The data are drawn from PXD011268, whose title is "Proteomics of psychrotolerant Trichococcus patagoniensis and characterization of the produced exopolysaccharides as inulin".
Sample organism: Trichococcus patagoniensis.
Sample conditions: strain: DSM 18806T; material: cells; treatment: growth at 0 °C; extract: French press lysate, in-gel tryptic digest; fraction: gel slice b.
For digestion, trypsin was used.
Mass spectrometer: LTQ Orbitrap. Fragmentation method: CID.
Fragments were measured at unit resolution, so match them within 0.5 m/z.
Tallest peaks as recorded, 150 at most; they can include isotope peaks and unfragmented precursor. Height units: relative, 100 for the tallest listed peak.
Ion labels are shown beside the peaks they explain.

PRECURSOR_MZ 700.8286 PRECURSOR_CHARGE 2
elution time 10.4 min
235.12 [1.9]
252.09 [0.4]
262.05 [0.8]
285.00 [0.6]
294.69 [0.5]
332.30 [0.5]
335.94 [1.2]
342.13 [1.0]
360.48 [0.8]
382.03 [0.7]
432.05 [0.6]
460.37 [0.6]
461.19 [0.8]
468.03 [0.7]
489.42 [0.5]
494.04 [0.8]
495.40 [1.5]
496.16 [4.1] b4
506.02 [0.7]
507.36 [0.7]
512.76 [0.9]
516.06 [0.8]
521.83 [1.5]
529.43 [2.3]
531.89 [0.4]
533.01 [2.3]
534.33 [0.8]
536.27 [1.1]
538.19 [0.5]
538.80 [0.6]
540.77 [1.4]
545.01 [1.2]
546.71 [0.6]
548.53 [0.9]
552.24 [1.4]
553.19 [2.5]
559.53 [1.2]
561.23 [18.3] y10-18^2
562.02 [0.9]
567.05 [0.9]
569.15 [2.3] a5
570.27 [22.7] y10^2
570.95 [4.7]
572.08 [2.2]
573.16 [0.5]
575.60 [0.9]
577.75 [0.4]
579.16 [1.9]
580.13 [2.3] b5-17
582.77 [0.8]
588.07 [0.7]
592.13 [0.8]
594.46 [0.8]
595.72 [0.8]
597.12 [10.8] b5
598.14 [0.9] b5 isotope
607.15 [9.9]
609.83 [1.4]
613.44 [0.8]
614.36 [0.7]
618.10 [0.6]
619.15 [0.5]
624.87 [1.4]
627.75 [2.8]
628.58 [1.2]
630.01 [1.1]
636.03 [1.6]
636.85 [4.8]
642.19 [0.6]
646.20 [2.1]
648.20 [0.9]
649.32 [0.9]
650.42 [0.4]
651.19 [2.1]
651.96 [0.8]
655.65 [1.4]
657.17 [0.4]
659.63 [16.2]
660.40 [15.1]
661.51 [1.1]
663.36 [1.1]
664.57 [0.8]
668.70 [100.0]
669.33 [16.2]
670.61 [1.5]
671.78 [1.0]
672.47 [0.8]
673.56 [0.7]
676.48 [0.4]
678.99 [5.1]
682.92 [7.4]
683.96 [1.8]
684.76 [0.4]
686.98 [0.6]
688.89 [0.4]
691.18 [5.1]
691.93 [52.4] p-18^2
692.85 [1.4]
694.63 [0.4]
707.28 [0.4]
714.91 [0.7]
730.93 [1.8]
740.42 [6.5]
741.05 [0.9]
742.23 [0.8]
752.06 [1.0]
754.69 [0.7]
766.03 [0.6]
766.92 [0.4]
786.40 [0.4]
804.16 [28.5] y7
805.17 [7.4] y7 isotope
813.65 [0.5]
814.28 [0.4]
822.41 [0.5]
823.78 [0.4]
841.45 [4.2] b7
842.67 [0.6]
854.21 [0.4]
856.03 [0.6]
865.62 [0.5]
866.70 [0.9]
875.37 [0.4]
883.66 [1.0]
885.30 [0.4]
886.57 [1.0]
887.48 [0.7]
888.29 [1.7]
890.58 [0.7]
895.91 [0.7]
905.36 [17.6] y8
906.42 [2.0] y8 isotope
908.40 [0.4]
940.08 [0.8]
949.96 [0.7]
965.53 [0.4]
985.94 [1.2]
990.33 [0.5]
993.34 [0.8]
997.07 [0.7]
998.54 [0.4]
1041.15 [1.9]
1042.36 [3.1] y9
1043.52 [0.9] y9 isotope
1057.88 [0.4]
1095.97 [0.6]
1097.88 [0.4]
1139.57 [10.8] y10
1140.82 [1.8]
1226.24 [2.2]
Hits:
#1 M(ox)NPHTPM(ox)VTGQR (prob. 99%)
Calculated mass: 1399.6337 Da
Precursor error: +6.4 ppm
Explained intensity: 38%
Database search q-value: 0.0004
Source protein: V-type ATP synthase alpha chain (atpA, A0A2T5IRF4)
Species: Trichococcus patagoniensis
Stretches of unproven order: M1-N2, P6-M7, V8-R12